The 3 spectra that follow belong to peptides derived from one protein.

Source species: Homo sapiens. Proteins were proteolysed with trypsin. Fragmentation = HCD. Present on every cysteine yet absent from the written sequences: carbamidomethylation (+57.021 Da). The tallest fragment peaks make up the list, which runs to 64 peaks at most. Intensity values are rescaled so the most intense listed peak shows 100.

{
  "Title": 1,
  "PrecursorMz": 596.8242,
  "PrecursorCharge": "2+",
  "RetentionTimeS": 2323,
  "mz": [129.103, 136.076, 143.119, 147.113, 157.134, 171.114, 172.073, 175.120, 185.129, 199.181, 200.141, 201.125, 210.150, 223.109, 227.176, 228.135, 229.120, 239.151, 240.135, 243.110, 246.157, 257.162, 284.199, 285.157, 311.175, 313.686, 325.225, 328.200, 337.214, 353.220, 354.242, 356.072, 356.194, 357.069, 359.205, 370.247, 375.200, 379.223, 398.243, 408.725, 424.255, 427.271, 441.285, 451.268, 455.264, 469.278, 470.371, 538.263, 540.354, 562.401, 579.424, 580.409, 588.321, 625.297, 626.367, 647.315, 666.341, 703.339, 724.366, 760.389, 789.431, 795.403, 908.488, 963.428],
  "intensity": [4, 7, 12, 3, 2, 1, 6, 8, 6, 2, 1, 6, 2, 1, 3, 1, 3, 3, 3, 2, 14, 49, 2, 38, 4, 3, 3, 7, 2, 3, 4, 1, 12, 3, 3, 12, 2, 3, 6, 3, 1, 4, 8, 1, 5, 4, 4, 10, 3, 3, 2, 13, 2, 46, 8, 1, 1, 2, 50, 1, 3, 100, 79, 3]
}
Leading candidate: GGGIIAVSYEAR
Probability: 99%
Annotation: 136.08 [Imm-Y], 143.12 [GI-28 internal], 157.13 [IA-28 internal], 171.11 [GI internal], 172.07 [b3], 175.12 [y1], 185.13 [IA internal], 199.18 [II-28 internal], 227.18 [II internal], 228.14 [GGI internal], 246.16 [y2], 257.16 [a4], 284.20 [GII internal], 285.16 [b4], 370.25 [a5], 375.20 [y3], 398.24 [b5], 441.29 [a6], 451.27 [b6-18], 469.28 [b6], 538.26 [y4], 625.30 [y5], 724.37 [y6], 795.40 [y7], 908.49 [y8]

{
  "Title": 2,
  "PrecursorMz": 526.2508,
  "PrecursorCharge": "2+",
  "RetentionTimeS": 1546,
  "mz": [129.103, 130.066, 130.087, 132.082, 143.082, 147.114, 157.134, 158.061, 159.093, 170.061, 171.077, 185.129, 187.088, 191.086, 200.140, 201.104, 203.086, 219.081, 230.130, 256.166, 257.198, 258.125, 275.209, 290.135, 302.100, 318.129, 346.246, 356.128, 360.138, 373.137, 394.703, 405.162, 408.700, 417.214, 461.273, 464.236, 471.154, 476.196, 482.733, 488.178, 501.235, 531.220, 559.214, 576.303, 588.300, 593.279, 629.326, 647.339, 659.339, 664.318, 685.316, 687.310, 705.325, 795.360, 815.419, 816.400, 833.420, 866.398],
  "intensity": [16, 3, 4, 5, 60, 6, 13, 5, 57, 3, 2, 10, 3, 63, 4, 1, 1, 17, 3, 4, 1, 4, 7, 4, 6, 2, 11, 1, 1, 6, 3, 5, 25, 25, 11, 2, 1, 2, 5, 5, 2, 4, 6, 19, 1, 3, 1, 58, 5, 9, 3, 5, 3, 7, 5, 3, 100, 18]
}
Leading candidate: SMWADDAKK
Probability: 99%
Annotation: 129.10 [y1-18], 130.09 [y1-17], 147.11 [y1], 159.09 [Imm-W], 191.09 [a2], 200.14 [AK internal], 219.08 [b2], 230.13 [WA-28 internal], 257.20 [y2-18], 258.13 [WA internal], 275.21 [y2], 290.14 [MW-28 internal], 302.10 [ADD internal], 318.13 [MW internal], 346.25 [y3], 373.14 [ADDA internal], 405.16 [b3], 408.70 [y7-17(2+)], 417.21 [y7(2+)], 461.27 [y4], 476.20 [b4], 482.73 [y8(2+)], 488.18 [WADD internal], 576.30 [y5], 629.33 [y6-18], 647.34 [y6], 816.40 [y7-17], 833.42 [y7]

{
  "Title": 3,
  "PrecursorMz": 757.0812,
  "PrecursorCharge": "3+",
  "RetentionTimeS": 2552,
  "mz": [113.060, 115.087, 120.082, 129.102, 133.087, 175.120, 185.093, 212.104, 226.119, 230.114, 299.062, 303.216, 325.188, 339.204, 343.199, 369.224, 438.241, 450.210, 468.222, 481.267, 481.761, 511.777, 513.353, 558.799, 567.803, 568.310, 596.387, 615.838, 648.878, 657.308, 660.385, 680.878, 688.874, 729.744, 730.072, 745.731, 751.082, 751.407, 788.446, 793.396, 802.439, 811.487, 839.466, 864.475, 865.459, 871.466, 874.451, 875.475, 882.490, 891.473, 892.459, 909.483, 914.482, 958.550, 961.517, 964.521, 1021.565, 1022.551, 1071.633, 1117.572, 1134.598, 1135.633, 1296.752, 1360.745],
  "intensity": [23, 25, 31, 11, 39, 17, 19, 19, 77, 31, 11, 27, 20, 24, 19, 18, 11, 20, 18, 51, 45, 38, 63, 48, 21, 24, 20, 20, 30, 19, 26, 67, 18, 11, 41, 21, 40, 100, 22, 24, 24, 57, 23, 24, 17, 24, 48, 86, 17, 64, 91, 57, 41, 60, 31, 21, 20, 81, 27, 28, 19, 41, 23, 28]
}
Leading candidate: QTLVSHGSVPQLFSQM[Oxidation]PIRK
Probability: 99%
Annotation: 120.08 [Imm-F], 129.10 [y1-18], 212.10 [b2-18], 226.12 [PQ internal], 230.11 [b2], 303.22 [y2], 325.19 [b3-18], 339.20 [PQL internal], 343.20 [b3], 438.24 [y7(2+)], 511.78 [y8(2+)], 513.35 [y4], 558.80 [b11-18(2+)], 567.80 [b11(2+)], 568.31 [b11(2+) M+1], 596.39 [y5-64], 615.84 [b12-17(2+)], 648.88 [y11-64(2+)], 660.39 [y5], 680.88 [y11(2+)], 688.87 [b13-18(2+)], 751.08 [parent-18(3+)], 751.41 [parent-17(3+)], 788.45 [y6], 793.40 [b8-17], 802.44 [y14(2+)], 811.49 [y7-64], 875.48 [y7], 882.49 [y16-64(2+)], 891.47 [b9-18], 892.46 [b9-17], 909.48 [b9], 914.48 [y16(2+)], 958.55 [y8-64], 1022.55 [y8], 1071.63 [y9-64], 1117.57 [b11-17], 1134.60 [b11], 1135.63 [y9], 1296.75 [y11-64], 1360.75 [y11]

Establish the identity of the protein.
DNA polymerase eta (POLH, Q9Y253).

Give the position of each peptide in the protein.
GGGIIAVSYEAR (44-55), SMWADDAKK (62-70), QTLVSHGSVPQLFSQMPIRK (235-254).

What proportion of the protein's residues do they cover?
Residue count: 41 covered of 713 total (6%).